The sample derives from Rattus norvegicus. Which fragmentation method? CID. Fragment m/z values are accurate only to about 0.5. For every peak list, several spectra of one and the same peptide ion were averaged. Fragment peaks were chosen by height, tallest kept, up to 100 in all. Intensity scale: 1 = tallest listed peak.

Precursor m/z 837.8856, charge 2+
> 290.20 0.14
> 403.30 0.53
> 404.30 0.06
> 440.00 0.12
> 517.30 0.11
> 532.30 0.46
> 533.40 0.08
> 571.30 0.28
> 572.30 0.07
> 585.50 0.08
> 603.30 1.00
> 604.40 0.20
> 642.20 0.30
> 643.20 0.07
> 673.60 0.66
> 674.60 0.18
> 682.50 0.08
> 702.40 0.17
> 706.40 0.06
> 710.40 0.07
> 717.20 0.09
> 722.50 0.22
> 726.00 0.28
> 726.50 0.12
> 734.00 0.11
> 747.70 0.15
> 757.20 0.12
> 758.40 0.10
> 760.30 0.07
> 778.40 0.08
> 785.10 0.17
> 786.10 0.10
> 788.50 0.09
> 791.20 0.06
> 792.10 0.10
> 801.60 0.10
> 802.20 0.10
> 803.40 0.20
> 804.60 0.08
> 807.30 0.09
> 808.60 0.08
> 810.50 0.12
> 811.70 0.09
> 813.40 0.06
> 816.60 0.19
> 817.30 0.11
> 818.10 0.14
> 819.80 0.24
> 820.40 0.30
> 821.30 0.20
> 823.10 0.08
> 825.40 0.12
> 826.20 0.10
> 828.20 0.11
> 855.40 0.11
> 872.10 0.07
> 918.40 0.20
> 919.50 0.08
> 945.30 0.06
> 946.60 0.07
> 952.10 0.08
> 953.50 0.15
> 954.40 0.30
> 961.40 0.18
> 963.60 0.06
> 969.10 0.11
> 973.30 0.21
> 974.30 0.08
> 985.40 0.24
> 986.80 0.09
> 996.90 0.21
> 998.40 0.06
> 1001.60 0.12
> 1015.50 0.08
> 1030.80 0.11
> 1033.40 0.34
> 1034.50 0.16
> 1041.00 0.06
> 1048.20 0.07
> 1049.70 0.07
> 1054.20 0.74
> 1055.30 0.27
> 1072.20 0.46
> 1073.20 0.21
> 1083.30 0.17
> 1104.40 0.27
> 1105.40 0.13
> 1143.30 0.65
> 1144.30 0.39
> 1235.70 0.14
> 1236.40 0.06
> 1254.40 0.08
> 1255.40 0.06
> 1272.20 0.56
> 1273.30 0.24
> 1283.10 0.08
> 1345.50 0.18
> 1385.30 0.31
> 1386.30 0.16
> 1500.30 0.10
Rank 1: Q[Gln->pyro-Glu]ISQMADDTVAELDR
Est. probability: 0.99
Chemical formula: C68H111N19O28S
Theoretical neutral mass: 1673.7567 Da
Explained intensity: 49%
Cleavages seen: 12 of 14
Protein: Ribosome-recycling factor, mitochondrial (Mrrf, Q5RKI9)
Position in protein: 237-251
Taxon: Rattus norvegicus
Fragment assignments:
290.20 → y2
403.30 → y3
532.30 → y4
603.30 → y5
702.40 → y6
803.40 → y7
918.40 → y8
1033.40 → y9
517.30 → y9++
1104.40 → y10
1235.70 → y11
682.50 → y12++
726.00 → y13++
440.00 → b4
571.30 → b5
642.20 → b6
757.20 → b7
872.10 → b8
973.30 → b9
1072.20 → b10
1143.30 → b11
1385.30 → b13
1015.50 → y9-H2O
1345.50 → y12-H2O
1254.40 → b12-H2O
945.30 → a9
404.30 → y3 iso1
533.40 → y4 iso1
572.30 → b5 iso1
604.40 → y5 iso1
643.20 → b6 iso1
804.60 → y7 iso1
919.50 → y8 iso1
974.30 → b9 iso1
1034.50 → y9 iso1
1073.20 → b10 iso1
1105.40 → y10 iso1
1144.30 → b11 iso1
1386.30 → b13 iso1